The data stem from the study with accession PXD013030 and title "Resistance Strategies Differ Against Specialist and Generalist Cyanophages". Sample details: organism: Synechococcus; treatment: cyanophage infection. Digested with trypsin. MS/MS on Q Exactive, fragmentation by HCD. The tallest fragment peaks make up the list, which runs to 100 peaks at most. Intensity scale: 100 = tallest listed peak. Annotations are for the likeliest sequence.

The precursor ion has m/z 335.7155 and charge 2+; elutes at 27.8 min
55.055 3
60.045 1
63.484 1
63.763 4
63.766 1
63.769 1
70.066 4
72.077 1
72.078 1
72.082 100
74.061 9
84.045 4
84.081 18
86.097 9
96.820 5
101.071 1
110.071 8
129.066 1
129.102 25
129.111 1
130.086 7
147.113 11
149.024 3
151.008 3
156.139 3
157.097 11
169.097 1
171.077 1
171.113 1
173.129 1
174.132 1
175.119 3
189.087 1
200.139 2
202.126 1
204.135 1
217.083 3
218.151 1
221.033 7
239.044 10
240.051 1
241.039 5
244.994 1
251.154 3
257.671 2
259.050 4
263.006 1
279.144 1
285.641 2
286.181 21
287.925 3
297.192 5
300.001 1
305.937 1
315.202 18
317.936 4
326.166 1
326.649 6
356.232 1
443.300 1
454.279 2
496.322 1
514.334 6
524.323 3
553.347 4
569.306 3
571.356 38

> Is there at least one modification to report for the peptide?
None to report.

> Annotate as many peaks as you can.
m/z 147.11: y1
m/z 218.15: y2
m/z 315.20: y3
m/z 443.30: y4
m/z 514.33: y5
m/z 257.67: y5^2+
m/z 571.36: y6
m/z 286.18: y6^2+
m/z 157.10: b2
m/z 356.23: b4
m/z 524.32: b6
m/z 130.09: y1-NH3
m/z 297.19: y3-H2O
m/z 129.10: a2
m/z 200.14: a3
m/z 496.32: a6
m/z 101.07: internal-GA-CO
m/z 129.07: internal-GA
m/z 169.10: internal-PA
m/z 70.07: imm(P)
m/z 72.08: imm(V)
m/z 84.08: imm(K-NH3)

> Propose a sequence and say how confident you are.
VGAKPAK
Confidence: confident, 99%

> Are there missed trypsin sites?
No missed sites.

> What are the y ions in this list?
y1, y2, y3, y4, y5 and y6.

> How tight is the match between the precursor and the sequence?
Error in ppm: -1.4 (calculated m/z 335.7160).